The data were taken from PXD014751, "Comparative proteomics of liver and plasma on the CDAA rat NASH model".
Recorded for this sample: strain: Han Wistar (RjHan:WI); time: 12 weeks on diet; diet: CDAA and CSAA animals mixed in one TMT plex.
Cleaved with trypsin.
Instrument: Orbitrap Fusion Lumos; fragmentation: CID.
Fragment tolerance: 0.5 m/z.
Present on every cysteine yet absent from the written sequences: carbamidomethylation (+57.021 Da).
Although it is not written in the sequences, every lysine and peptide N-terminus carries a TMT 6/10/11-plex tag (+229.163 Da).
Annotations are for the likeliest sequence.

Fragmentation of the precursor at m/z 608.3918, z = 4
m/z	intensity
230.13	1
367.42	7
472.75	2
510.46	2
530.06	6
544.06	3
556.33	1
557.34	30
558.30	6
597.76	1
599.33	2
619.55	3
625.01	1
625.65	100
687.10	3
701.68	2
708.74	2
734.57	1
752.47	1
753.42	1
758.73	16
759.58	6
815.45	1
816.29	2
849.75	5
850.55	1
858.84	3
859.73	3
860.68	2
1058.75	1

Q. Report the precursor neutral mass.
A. First m/z − 1.00728, then × 4: 2429.538 Da.

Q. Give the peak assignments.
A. 367.42: y2++, 510.46: y7+++, 530.06: y5++, 544.06: y8+++, 557.34: b3+, 558.30: b3+ 13C, 625.65: y10+++, 687.10: b8++, 701.68: y12+++, 708.74: y6++, 849.75: b11++

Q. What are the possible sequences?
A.
1) VLDPFTIKPLDKK	firm

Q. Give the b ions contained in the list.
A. b3, b8 and b11.

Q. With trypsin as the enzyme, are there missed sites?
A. No cut occurred after K12, so the count is 1.

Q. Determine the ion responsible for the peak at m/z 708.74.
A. m/z 708.74 = y6++; the last 6 residues (KPLDKK), charge 2+.